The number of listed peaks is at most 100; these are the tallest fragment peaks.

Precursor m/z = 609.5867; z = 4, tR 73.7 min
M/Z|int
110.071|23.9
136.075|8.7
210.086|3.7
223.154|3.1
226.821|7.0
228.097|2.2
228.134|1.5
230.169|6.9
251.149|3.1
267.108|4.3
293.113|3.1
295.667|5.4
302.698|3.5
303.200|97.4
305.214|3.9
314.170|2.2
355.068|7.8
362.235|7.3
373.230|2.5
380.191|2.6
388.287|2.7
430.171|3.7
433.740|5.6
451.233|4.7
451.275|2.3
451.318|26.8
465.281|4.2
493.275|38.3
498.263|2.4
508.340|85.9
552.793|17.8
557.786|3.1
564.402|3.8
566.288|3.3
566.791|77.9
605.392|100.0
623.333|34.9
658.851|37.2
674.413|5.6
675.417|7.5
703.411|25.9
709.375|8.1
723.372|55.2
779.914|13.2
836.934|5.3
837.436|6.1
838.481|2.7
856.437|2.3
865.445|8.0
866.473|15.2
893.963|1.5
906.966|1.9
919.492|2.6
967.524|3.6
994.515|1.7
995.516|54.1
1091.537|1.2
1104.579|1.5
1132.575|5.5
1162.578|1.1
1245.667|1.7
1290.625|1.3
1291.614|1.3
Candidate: (tmtpro)-GMPLYEHIAELNGTPGK(tmtpro) (near certain)
Modifications: a TMTpro tag on the N-terminus and a TMTpro tag on K17
Formula: C97[13C]14H177N23[15N]4O31S
Calculated monoisotopic mass: 2434.3176 Da
Precursor error: +0.1 ppm
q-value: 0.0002
Precursor neutral mass: 2434.318 Da
Annotation: y1 = 451.32 | y2 = 508.34 | y3 = 605.39 | y3(2+) = 303.20 | b1 = 362.24 | b2 = 493.28 | b4 = 703.41 | b5 = 866.47 | b6 = 995.52 | b7 = 1132.58 | b7(2+) = 566.79 | b8 = 1245.67 | b8(2+) = 623.33 | b9(2+) = 658.85 | b10(2+) = 723.37 | b11(2+) = 779.91 | b12(2+) = 836.93 | b13(2+) = 865.45 | y5-H2O(2+) = 373.23 | b7-H2O(2+) = 557.79 | b13-H2O(2+) = 856.44 | b14-H2O(2+) = 906.97 | a2 = 465.28 | a4 = 675.42 | a5 = 838.48 | a6 = 967.52 | a7 = 1104.58 | HI-CO internal = 223.15 | LN internal = 228.13 | HI internal = 251.15 | EH internal = 267.11 | YE internal = 293.11 | IAE internal = 314.17 | EHI internal = 380.19 | YEH internal = 430.17 | immonium H = 110.07 | immonium Y = 136.08 | whole tag = 305.21 | b12(2+) M+1 = 837.44

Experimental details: The enzyme used for digestion was trypsin. MS instrument: Orbitrap Fusion Lumos.